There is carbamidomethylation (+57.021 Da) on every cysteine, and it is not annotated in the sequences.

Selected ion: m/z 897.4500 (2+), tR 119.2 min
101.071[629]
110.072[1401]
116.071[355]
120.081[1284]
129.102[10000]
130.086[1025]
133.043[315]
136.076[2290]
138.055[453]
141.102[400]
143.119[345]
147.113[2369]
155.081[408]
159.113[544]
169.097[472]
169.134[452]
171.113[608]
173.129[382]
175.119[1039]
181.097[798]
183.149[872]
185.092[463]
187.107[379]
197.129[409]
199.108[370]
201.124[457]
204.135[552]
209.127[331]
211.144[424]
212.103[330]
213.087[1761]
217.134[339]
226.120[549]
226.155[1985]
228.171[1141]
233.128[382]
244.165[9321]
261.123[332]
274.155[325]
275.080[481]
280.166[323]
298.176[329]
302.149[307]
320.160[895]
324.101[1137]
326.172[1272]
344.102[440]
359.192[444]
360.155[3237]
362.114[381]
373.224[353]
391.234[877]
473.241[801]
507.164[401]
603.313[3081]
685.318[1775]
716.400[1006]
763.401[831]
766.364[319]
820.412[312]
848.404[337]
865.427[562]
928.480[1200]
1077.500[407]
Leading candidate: VKYCNSLPDIPFDPK via the M+1 peak
Est. probability: 90%
Mods: only the fixed ones
Chemical formula: C82H125N19O24S
Share of listed intensity explained: 70%
Bond coverage: 8 of 14
Taxon: Homo sapiens
Matched peaks:
imm(F)	120.08
y1-H2O	129.10
y1-NH3	130.09
imm(C(cam))	133.04
imm(Y)	136.08
y1	147.11
b2-NH3	211.14
y2-H2O	226.16
b2	228.17
y2	244.17
internal-SLP-H2O	280.17
internal-SLP	298.18
internal-LPD	326.17
internal-CNS-H2O	344.10
y3	359.19
internal-PFD	360.16
internal-CNS	362.11
b3-H2O	373.22
b3	391.23
internal-DIPF	473.24
y5	603.31
internal-PDIPFD	685.32
y6	716.40
b13-H2O^2	766.36
b7-NH3	848.40
b7	865.43
y8	928.48
b9	1077.50

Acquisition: Source species: Homo sapiens. Peptides were generated by digestion with trypsin. Which fragmentation method? HCD.